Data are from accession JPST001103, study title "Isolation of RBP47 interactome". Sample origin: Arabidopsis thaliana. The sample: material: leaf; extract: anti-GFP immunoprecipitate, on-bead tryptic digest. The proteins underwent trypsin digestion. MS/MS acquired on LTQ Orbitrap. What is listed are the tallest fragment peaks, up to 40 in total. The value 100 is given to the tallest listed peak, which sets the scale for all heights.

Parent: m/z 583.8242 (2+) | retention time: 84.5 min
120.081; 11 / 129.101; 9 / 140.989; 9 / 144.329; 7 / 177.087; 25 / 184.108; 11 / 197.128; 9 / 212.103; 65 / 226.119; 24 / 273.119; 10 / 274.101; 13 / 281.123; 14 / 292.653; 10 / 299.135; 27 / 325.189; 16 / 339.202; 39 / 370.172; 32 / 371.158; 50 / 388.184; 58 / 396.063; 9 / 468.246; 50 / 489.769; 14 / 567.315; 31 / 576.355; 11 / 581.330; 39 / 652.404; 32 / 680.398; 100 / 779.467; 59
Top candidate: VPQLEIVPNSA (99%)
Modified residues: none; Formula: C52H87N13O17; Calculated mass: 1165.6343 Da; Precursor mass error: -0.4 ppm; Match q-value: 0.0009; Protein's organism: Bos taurus; Measured neutral mass: 1165.634 Da; Order not fixed by the main ion series: V1-P2, L4-E5, P8-N9, S10-A11
Matched peaks: {"680.398": "b6", "212.103": "int(PN)", "779.467": "b7", "388.184": "y4", "371.158": "y4-NH3", "468.246": "int(PQLE)", "339.202": "int(PQL)", "581.330": "int(PQLEI)", "370.172": "y4-H2O", "652.404": "a6", "567.315": "b5", "299.135": "int(PNS)", "177.087": "y2", "226.119": "int(PQ)", "325.189": "b3", "281.123": "int(PNS-H2O)", "274.101": "y3-NH3", "184.108": "int(PN-CO)", "273.119": "y3-H2O", "197.128": "b2"}